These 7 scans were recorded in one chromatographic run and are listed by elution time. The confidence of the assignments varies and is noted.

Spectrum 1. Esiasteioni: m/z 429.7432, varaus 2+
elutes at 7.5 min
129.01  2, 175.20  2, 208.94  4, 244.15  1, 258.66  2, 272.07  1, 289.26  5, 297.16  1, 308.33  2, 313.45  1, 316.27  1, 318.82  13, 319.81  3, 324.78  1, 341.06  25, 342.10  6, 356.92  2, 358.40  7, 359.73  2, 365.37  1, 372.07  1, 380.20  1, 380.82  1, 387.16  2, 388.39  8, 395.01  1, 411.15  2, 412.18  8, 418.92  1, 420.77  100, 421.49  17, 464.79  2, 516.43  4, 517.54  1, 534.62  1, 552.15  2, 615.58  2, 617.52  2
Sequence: ENVKVNR (95%)
Marked peaks: 420.77 (precursor-H2O^2) | 388.39 (y3) | 289.26 (y2) | 516.43 (y4) | 517.54 (y4 isotope)

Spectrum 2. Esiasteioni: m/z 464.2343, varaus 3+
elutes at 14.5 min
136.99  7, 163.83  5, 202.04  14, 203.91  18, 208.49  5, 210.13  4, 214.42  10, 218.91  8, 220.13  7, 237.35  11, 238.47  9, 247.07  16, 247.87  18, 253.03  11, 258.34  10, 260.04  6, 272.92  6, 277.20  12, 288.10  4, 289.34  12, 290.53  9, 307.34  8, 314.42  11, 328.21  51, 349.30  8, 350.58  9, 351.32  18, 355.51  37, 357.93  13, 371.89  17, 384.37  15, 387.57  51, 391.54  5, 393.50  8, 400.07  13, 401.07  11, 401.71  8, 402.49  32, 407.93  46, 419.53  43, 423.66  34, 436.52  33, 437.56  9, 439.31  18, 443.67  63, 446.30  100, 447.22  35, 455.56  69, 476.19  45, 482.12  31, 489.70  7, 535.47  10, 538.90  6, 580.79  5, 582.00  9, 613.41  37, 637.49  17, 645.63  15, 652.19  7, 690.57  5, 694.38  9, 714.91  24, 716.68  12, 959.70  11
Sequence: unidentified

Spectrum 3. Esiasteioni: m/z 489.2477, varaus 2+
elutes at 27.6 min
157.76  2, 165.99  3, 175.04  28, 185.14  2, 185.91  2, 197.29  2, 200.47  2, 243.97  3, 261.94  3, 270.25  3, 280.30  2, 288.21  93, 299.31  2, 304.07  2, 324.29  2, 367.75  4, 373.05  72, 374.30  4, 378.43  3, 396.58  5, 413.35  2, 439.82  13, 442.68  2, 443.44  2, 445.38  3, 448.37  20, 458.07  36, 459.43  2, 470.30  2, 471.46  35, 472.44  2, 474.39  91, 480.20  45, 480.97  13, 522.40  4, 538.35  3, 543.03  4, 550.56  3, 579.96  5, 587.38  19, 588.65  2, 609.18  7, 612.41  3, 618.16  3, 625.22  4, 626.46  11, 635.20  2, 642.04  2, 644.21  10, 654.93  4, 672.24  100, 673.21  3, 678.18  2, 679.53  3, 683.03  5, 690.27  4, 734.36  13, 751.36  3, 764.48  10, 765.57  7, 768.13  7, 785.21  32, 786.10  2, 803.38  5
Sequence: ENM(+15.99)LWLR (85%)
Marked peaks: 672.24 (b5-H2O) | 288.21 (y2) | 474.39 (y3) | 373.05 (b3-H2O) | 480.20 (precursor-H2O^2) | 175.04 (y1) | 587.38 (y4) | 734.36 (y5) | 803.38 (b6) | 690.27 (b5) | 367.75 (y5^2) | 270.25 (y2-H2O)

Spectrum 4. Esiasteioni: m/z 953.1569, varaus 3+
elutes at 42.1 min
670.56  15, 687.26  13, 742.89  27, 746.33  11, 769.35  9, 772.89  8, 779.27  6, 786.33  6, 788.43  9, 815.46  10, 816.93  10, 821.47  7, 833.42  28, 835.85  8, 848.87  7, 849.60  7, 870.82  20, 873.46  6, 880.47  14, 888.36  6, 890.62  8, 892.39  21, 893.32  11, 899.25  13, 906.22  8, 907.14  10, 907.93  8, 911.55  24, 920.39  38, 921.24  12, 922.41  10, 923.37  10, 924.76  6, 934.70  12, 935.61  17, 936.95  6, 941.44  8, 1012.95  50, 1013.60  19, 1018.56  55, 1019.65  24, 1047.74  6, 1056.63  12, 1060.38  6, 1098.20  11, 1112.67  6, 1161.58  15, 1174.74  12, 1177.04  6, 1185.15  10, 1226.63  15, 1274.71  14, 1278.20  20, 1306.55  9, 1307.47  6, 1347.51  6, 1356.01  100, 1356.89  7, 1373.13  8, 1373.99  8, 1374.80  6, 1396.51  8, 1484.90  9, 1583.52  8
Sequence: LAGLGQNDESLQM(+15.99)PIITNISGEAWGVK (90%)
Marked peaks: 1356.01 (b26^2) | 1012.95 (b19^2) | 833.42 (y8) | 742.89 (y14^2) | 1278.20 (b24^2) | 1161.58 (y11) | 1226.63 (b12) | 880.47 (y16^2 or b9-H2O) | 1274.71 (y12) | 687.26 (b13^2) | 1056.63 (b20^2) | 746.33 (y7) | 1185.15 (b23^2) | 815.46 (y8-H2O) | 769.35 (b8) | 1306.55 (b25^2) | 1484.90 (y14) | 1373.13 (y26^2) | 890.62 (b17-H2O^2) | 848.87 (b16^2) | 936.95 (y17^2) | 1047.74 (b20-H2O^2)

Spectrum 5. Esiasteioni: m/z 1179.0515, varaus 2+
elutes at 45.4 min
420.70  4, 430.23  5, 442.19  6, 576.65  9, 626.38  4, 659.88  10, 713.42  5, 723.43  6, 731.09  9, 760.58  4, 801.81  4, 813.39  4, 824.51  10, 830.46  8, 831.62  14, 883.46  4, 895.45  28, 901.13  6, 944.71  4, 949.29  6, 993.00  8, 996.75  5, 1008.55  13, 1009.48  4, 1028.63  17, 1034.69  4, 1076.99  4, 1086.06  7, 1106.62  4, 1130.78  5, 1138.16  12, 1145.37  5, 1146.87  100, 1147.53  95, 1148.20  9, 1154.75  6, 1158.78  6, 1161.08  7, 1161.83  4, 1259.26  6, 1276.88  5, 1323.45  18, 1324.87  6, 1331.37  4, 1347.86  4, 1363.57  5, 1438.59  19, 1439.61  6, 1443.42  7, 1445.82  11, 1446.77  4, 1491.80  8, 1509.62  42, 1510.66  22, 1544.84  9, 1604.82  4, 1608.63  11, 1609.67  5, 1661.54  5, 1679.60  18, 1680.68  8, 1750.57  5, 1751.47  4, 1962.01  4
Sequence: SVDASFAAVADEWIATM(+15.99)KDGEK (99%)
Marked peaks: 1509.62 (y13) | 895.45 (y8) | 1510.66 (y13 isotope) | 1438.59 (y12) | 1323.45 (y11) | 1679.60 (y15) | 1028.63 (y19^2) | 831.62 (y15-H2O^2) | 1008.55 (y9) | 1608.63 (y14) | 824.51 (y7) | 731.09 (b8-H2O) | 993.00 (y18^2) | 1680.68 (y15 isotope) | 830.46 (b9-H2O) | 1086.06 (y20^2) | 1439.61 (y12 isotope) | 723.43 (y6) | 442.19 (b5-H2O) | 430.23 (y4-H2O) | 1145.37 (b12-H2O) | 1609.67 (y14 isotope) | 1009.48 (y9 isotope)

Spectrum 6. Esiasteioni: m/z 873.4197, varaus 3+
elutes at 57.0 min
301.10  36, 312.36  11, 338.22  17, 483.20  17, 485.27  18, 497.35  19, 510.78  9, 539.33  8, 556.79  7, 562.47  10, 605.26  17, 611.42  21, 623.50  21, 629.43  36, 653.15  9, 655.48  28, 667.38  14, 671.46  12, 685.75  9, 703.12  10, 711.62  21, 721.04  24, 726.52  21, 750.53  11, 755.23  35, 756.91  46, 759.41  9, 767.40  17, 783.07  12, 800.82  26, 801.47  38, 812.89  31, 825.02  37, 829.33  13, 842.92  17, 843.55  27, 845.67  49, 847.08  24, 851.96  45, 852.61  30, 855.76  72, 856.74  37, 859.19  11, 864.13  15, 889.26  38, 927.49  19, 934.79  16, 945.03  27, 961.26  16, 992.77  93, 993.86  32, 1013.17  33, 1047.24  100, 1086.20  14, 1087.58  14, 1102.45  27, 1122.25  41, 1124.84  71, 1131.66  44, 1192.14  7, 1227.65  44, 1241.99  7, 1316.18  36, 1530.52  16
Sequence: YM(+15.99)LSDSAADILLYVDDYQHLTR (40%)
Marked peaks: 1047.24 (b18^2 or y8) | 825.02 (y13^2) | 655.48 (b12^2 or y10^2) | 483.20 (a4) | 759.41 (y12-H2O^2)

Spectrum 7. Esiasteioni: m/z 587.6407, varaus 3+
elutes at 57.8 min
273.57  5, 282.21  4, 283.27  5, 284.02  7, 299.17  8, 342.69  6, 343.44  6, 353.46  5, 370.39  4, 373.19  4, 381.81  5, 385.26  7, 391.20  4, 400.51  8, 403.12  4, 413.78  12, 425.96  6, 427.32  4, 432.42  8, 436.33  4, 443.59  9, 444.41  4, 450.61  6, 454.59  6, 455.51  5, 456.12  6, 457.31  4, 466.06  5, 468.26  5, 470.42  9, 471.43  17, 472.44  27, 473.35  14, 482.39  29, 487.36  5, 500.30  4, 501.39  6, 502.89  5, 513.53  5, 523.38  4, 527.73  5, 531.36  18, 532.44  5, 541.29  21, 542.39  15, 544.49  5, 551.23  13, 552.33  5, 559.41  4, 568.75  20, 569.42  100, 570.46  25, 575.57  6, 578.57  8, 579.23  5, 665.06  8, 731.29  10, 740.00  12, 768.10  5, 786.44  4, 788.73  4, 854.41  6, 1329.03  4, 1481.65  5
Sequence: LESDLVEIMEAVIDGK (90%)
Marked peaks: 541.29 (b5-NH3) | 531.36 (y5) | 731.29 (y7) | 432.42 (y4) | 532.44 (y5 isotope) | 786.44 (b7) | 427.32 (b4-H2O)

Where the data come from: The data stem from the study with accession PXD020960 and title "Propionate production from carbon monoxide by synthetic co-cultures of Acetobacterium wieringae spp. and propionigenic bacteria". The study covers Acetobacterium wieringae and Anaerotignum neopropionicum DSM 3847. Experimental condition: strain: Acetobacterium wieringae strain JM + Anaerotignum neopropionicum DSM 3847; material: cell pellet; treatment: carbon monoxide with 20 mM acetate; medium: basal medium with 1 mM formate, 0.1 g/L yeast extract, 20 mM acetate, CO/N2/CO2 (50:30:20) headspace; time: day 4; extract: SDS lysate, in-gel trypsin digest; fraction: gel slice 1. The peptides result from digestion with trypsin. Instrument = LTQ Orbitrap; fragmentation = CID. Fragment masses are of low resolution, good to about 0.5 m/z.